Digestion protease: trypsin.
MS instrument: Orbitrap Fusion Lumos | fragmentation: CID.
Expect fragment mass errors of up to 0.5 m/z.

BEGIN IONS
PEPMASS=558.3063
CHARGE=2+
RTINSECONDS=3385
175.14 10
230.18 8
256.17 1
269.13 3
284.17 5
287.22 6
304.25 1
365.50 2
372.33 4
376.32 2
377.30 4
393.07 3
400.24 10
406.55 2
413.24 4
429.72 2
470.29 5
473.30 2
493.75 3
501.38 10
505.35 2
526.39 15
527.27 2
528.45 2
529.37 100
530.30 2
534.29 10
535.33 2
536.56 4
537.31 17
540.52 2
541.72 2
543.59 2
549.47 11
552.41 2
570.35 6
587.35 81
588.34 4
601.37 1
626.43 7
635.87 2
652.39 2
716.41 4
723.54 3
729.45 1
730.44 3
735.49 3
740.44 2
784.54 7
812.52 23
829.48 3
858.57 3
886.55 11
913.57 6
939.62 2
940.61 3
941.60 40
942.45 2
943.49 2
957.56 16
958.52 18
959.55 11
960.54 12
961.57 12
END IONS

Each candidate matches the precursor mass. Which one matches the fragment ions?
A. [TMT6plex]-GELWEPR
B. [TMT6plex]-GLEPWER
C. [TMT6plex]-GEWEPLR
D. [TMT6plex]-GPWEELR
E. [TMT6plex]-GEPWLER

Answer: B
The matched b and y ions number 6 for A, 11 for B, 4 for C, 5 for D and 6 for E.

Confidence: confident, 99%
Ions assigned: 175.14 = y1 +R | 304.25 = y2 +E | 587.35 = y4 +PW | 716.41 = y5 +E | 829.48 = y6 +L | 400.24 = b2 +[TMT6plex]-GL | 529.37 = b3 +E | 626.43 = b4 +P | 812.52 = b5 +W | 941.60 = b6 +E | 473.30 = y3-NH3 | 570.35 = y4-NH3 | 372.33 = a2 | 501.38 = a3 | 784.54 = a5 | 913.57 = a6 | 549.47 = precursor-H2O++ | 530.30 = b3 13C | 588.34 = y4 13C | 942.45 = b6 13C